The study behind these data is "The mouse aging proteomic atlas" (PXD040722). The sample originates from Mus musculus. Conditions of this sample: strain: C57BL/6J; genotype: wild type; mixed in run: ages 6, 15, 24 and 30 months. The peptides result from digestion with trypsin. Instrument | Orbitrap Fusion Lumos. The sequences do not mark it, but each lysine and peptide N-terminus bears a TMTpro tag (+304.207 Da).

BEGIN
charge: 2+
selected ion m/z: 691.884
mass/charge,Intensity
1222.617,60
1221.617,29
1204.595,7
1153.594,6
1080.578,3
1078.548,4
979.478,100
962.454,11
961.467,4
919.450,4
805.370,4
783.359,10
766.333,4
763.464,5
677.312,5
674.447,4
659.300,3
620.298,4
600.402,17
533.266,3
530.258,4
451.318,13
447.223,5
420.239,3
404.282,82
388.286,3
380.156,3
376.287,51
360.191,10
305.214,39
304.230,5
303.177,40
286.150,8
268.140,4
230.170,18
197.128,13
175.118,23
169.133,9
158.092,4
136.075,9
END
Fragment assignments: y1 +R at 175.118, y2 +Q at 303.177, y4 +TE at 533.266, y5 +S at 620.298, y6 +Y at 783.359, y8 +PV at 979.478, b1 +V at 404.282, b3 +PV at 600.402, b4 +Y at 763.464, b7 +STE at 1080.578, y1-NH3 at 158.092, y2-NH3 at 286.150, y6-NH3 at 766.333, y8-H2O at 961.467, y8-NH3 at 962.454, a1 at 376.287, int. PV-CO at 169.133, int. PV at 197.128, int. PVY at 360.191, int. PVYS at 447.223, int. PVYSTE at 677.312, Y immonium at 136.075, cleaved tag at 305.214
First choice: VPVYSTEQR (confidence 99%)
Monoisotopic mass: 1381.7526 Da
From protein: Multimerin-2 (Mmrn2, A6H6E2)
Position in protein: 889-897
Organism: Mus musculus